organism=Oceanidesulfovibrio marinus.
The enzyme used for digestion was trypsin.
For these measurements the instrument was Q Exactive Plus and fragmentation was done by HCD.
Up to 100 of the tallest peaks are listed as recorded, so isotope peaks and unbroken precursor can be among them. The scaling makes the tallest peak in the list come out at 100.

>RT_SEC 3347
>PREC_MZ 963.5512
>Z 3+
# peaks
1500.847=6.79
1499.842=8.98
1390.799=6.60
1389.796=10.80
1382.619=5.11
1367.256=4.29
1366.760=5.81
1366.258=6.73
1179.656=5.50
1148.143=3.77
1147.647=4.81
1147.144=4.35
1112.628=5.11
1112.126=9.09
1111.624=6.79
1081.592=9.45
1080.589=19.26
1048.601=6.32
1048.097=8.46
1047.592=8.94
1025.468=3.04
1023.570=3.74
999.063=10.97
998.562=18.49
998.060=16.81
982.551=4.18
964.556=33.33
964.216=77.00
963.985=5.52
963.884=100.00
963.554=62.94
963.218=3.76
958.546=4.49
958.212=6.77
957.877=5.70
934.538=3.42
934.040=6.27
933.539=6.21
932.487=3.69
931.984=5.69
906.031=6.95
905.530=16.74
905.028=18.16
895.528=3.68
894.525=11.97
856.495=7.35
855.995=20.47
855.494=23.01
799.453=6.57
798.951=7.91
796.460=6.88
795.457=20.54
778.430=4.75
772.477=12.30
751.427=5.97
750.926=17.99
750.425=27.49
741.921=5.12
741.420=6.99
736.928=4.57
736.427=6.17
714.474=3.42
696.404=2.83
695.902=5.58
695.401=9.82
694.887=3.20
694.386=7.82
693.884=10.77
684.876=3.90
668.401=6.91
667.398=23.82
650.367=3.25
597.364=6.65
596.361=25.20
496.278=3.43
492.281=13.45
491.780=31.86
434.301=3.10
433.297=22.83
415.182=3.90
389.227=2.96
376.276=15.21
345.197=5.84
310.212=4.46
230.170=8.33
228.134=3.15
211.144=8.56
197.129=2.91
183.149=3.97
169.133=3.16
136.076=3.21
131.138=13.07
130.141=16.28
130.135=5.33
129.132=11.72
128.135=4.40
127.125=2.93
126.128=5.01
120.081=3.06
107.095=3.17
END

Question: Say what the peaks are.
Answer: y(1) (376.276), y(2) (433.297), y(3) (596.361), y(4) (667.398), y(5) (795.457), y(6) (894.525), y(7) (1023.570), y(8) (1080.589), y(9) (1179.656), y(11) (1389.796), y(11)++ (695.401), b(1) (345.197), b(7) (982.551), b(7)++ (491.780), b(10)++ (650.367), b(11)++ (693.884), b(12) (1499.842), b(12)++ (750.425), b(13)++ (798.951), b(14)++ (855.494), b(15)++ (905.028), b(16)++ (933.539), b(17)++ (998.060), b(18)++ (1047.592), b(19)++ (1111.624), b(20)++ (1147.144), y(5)-NH3 (778.430), b(11)-H2O++ (684.876), b(12)-H2O++ (741.420), precursor-NH3+++ (957.877), precursor+++ (963.554), LP-CO internal (183.149), LP internal (211.144), VQ internal (228.134), PLV internal (310.212), PLVGE internal (496.278), immonium F (120.081), immonium Y (136.076), intact tag (230.170), reporter ion (126.128), reporter ion (127.125), reporter ion (128.135), reporter ion (129.132), reporter ion (130.135), reporter ion (130.141), reporter ion (131.138), y(2) M+1 (434.301), b(7)++ M+1 (492.281), y(3) M+1 (597.364), y(4) M+1 (668.401), b(11)++ M+1 (694.386), b(11)++ M+2 (694.887), y(11)++ M+1 (695.902), y(11)++ M+2 (696.404), b(12)-H2O++ M+1 (741.921), b(12)++ M+1 (750.926), b(12)++ M+2 (751.427), y(5) M+1 (796.460), b(13)++ M+1 (799.453), b(14)++ M+1 (855.995), b(14)++ M+2 (856.495), y(6) M+1 (895.528), b(15)++ M+1 (905.530), b(15)++ M+2 (906.031), b(16)++ M+1 (934.040), b(16)++ M+2 (934.538), precursor-NH3+++ M+1 (958.212), precursor-NH3+++ M+2 (958.546), precursor+++ M+1 (963.884), precursor+++ M+2 (964.216), precursor+++ M+3 (964.556), b(17)++ M+1 (998.562), b(17)++ M+2 (999.063), b(18)++ M+1 (1048.097), b(18)++ M+2 (1048.601), y(8) M+1 (1081.592), b(19)++ M+1 (1112.126), b(19)++ M+2 (1112.628), b(20)++ M+1 (1147.647), b(20)++ M+2 (1148.143), y(11) M+1 (1390.799), b(12) M+1 (1500.847)

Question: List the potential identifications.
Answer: [+229.1629]-DVAVRPDGFISLPLVGEVQAYGK[+229.1629]
Certainty: 99%

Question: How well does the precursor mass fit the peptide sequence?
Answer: Since the calculated m/z is 963.5477, the error works out to +3.6 ppm.

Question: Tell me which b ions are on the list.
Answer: b1, b7, b10, b11, b12, b13, b14, b15, b16, b17, b18, b19 and b20.